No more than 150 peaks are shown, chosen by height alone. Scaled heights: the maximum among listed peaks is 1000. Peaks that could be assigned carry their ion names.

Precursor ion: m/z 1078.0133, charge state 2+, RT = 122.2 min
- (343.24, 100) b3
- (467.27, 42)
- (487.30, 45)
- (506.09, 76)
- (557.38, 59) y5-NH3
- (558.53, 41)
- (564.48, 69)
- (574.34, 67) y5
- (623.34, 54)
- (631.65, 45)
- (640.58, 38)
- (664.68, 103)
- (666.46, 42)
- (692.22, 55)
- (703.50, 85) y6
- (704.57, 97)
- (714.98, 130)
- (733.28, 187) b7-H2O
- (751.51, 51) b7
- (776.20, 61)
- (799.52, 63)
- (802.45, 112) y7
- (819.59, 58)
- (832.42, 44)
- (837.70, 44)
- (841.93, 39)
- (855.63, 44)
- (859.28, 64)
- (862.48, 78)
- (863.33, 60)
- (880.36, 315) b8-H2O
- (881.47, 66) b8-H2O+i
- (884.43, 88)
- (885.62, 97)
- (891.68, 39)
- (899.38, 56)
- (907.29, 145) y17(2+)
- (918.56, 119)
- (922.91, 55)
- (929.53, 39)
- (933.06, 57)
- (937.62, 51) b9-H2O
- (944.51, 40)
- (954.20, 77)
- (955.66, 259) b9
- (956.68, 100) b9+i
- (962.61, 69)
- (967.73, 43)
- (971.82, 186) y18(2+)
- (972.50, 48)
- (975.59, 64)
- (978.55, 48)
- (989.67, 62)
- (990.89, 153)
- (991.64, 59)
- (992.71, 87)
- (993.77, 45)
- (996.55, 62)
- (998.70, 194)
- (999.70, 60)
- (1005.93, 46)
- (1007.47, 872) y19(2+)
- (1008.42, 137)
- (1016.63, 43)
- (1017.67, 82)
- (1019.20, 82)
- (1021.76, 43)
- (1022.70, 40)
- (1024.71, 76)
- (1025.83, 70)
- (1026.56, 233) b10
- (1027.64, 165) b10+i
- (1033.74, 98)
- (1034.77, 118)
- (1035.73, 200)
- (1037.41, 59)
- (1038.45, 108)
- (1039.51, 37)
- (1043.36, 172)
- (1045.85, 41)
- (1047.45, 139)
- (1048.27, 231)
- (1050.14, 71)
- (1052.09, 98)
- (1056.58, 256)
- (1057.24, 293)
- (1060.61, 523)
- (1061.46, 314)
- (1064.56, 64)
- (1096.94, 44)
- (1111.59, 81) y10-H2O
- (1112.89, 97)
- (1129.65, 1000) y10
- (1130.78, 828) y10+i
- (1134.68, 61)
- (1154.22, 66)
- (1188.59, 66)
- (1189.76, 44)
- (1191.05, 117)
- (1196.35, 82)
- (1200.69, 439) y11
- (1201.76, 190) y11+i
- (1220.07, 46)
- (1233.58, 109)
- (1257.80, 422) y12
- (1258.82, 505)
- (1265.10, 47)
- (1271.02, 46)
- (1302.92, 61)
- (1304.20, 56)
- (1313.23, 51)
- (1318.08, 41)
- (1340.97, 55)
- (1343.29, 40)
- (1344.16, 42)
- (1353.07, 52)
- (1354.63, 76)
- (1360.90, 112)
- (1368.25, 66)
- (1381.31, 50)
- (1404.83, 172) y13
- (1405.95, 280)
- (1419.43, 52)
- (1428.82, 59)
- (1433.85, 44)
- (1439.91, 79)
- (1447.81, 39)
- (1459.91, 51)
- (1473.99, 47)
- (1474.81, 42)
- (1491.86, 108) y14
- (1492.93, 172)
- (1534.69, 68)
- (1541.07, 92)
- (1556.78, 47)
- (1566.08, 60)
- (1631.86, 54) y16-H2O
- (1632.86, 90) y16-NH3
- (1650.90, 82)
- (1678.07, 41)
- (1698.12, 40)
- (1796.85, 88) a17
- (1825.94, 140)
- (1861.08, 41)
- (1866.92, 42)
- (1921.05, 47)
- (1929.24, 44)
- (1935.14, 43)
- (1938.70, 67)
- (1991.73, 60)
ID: (carb)-VAEYGTSFGAPTEVENELAK - 85%
Mods: carbamylation on the N-terminus | Molecular formula: C94H143N23O35 | Precursor error: +0.2 ppm | Intensity explained: 39% | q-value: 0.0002 | Protein: Glutamate-1-semialdehyde 2,1-aminomutase (hemL, P30949) | Position in protein: 81-100 | Organism: Bacillus subtilis

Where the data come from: The sample was obtained from Bacillus subtilis subsp. subtilis str. 168. Conditions of this sample: strain: 168 trp+; material: cells; extract: Lys-C digest; method: LTQ Orbitrap Elite, CID. Dissociation method: CID. Fragments were measured at unit resolution, so match them within 0.5 m/z.